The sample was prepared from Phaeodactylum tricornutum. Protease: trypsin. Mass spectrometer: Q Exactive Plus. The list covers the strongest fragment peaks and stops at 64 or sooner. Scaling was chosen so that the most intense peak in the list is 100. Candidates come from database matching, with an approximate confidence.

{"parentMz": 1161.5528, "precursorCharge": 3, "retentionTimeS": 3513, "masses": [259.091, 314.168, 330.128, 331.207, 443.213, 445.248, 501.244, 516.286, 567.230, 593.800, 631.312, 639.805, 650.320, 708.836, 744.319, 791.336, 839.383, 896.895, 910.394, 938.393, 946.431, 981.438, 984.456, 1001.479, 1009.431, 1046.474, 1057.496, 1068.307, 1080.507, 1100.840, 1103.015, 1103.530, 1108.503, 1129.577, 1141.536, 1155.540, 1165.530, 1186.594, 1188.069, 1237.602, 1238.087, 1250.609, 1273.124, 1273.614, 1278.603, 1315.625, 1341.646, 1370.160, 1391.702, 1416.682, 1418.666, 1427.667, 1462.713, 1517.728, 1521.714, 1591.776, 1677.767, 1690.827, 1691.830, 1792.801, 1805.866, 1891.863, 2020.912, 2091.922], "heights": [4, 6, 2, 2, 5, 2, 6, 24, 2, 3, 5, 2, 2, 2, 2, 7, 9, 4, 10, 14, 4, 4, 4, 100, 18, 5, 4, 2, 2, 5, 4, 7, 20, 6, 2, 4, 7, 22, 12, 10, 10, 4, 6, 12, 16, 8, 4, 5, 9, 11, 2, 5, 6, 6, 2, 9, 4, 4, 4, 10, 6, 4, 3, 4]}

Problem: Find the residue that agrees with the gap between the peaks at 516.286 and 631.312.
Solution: Observed 115.026, residue mass 115.027, matched to aspartate (D).

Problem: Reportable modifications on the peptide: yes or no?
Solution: Yes, the following: carbamidomethylation on C18 and carbamidomethylation on C26.

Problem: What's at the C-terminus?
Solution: Arginine (R).

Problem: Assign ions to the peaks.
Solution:
| m/z | ion |
|---|---|
| 331.21 | y3 |
| 445.25 | y4 |
| 516.29 | y5 |
| 631.31 | y6 |
| 791.34 | y7 |
| 1001.48 | y9 |
| 501.24 | y9^2+ |
| 1129.58 | y10 |
| 1186.59 | y11 |
| 593.80 | y11^2+ |
| 1315.63 | y12 |
| 1416.68 | y13 |
| 708.84 | y13^2+ |
| 1517.73 | y14 |
| 1677.77 | y15 |
| 839.38 | y15^2+ |
| 1792.80 | y16 |
| 896.90 | y16^2+ |
| 1891.86 | y17 |
| 946.43 | y17^2+ |
| 2020.91 | y18 |
| 2091.92 | y19 |
| 1046.47 | y19^2+ |
| 1103.02 | y20^2+ |
| 1188.07 | y22^2+ |
| 1237.60 | y23^2+ |
| 1273.12 | y24^2+ |
| 1341.65 | y25^2+ |
| 1370.16 | y26^2+ |
| 1427.67 | y27^2+ |
| 314.17 | b3 |
| 443.21 | b4 |
| 744.32 | b6 |
| 938.39 | b8 |
| 1009.43 | b9 |
| 1108.50 | b10 |
| 1165.53 | b11 |
| 1278.60 | b12 |
| 639.81 | b12^2+ |
| 1391.70 | b13 |
| 1462.71 | b14 |
| 1591.78 | b15 |
| 1690.83 | b16 |
| 1805.87 | b17 |
| 984.46 | y9-NH3 |
| 1418.67 | y27-H2O^2+ |
| 981.44 | a9 |
| 1080.51 | a10 |
| 1250.61 | a12 |
| 1155.54 | precursor-H2O^3+ |
| 259.09 | int EE |
| 330.13 | int AEE |
| 1691.83 | b16 13C |

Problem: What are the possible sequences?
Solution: LAEEWDGHAVGLIAEVDC(cam)TTEGKPLC(cam)DANGVR (confident)

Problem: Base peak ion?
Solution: The ion observed at m/z 1001.479 is y9. It represents the last 9 residues (PLCDANGVR), charge 1+.

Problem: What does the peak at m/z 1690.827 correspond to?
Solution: At m/z 1690.827: b16, corresponding to the first 16 residues (LAEEWDGHAVGLIAEV), charge 1+.

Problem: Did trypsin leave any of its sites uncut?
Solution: Missed sites: 0.

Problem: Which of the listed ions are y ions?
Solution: y3, y4, y5, y6, y7, y9, y10, y11, y12, y13, y14, y15, y16, y17, y18, y19, y20, y22, y23, y24, y25, y26 and y27.